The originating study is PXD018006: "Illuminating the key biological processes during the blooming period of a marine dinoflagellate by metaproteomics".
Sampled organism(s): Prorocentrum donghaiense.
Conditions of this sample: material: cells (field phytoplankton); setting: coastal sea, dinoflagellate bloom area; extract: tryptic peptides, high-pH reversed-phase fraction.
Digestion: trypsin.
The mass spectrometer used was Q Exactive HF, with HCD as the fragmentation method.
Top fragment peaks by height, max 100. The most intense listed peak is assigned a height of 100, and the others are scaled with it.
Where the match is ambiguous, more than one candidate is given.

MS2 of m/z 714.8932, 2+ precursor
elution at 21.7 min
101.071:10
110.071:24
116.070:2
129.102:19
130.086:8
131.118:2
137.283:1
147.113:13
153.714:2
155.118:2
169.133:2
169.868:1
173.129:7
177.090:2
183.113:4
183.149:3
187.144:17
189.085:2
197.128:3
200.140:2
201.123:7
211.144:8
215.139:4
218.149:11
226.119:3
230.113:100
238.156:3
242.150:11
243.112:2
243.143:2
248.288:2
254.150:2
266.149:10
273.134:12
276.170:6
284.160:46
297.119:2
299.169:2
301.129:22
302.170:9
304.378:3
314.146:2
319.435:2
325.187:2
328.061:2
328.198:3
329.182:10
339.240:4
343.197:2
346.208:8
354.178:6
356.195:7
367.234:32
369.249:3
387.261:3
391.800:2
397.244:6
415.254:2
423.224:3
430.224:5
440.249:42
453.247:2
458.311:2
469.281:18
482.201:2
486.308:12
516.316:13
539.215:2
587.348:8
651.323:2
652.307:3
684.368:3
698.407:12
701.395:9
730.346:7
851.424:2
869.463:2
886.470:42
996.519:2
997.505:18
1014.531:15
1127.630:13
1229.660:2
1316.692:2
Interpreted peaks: {"284.160": "b3-H2O", "886.470": "y9", "129.102": "y1-H2O", "997.505": "y10-NH3", "1014.531": "y10", "147.113": "y1", "516.316": "y5", "218.149": "y2", "242.150": "internal AGL", "101.071": "immonium Q", "329.182": "y3-NH3", "701.395": "y7", "302.170": "b3", "130.086": "y1-NH3", "587.348": "y6", "346.208": "y3", "201.123": "b2", "173.129": "a2", "356.195": "internal NAGL", "397.244": "b4-H2O", "183.113": "b2-H2O", "387.261": "a4", "328.198": "y3-H2O", "684.368": "y7-NH3", "415.254": "b4", "343.197": "internal TLQ", "325.187": "internal TLQ-H2O", "299.169": "internal LQG", "314.146": "internal QGQ", "200.140": "y2-H2O"}
Candidate: ISTLQGQNAGLQAK (high, 99%)
Modifications: none | Elemental formula: C60H105N19O21 | Theoretical neutral mass: 1427.7732 Da | Precursor mass error: -1.0 ppm | Explained intensity: 41% | From protein: Uncharacterized protein (PCOR1329_LOCUS23340, A0ABN9RVA1) | Residues: 453-466 | Observed mass: 1427.772 Da | Residues the ladder does not order: I1-S2, G6-Q7, G10-L11